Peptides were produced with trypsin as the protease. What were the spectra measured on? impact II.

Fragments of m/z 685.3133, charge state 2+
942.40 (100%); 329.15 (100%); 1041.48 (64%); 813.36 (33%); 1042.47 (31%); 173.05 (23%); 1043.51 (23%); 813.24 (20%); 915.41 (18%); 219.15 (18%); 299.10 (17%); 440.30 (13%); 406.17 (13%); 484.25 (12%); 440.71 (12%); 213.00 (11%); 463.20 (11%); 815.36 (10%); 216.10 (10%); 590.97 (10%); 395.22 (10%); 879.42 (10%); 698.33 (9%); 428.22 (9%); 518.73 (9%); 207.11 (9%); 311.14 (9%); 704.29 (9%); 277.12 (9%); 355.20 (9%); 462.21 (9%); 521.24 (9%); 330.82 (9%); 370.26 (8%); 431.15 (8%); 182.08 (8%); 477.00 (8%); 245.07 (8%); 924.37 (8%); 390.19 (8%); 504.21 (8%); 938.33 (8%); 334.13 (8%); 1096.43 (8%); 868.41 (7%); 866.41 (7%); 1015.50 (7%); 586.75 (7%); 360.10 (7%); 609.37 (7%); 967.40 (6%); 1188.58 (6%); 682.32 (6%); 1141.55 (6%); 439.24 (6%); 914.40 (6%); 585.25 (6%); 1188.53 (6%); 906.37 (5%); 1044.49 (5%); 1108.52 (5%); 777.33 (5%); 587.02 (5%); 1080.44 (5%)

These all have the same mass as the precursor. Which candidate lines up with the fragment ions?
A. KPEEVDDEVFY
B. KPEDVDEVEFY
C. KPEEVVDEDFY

Candidate A, KPEEVDDEVFY. Matches among the b and y ions: 10 for A, 7 for B and 6 for C.

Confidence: very high, 98%
Matched peaks: 182.08: y1; 329.15: y2; 355.20: b3; 428.22: y3; 521.24: b9++; 698.33: b6; 813.36: b7; 914.40: a8; 942.40: b8; 1041.48: b9; 1188.53: b10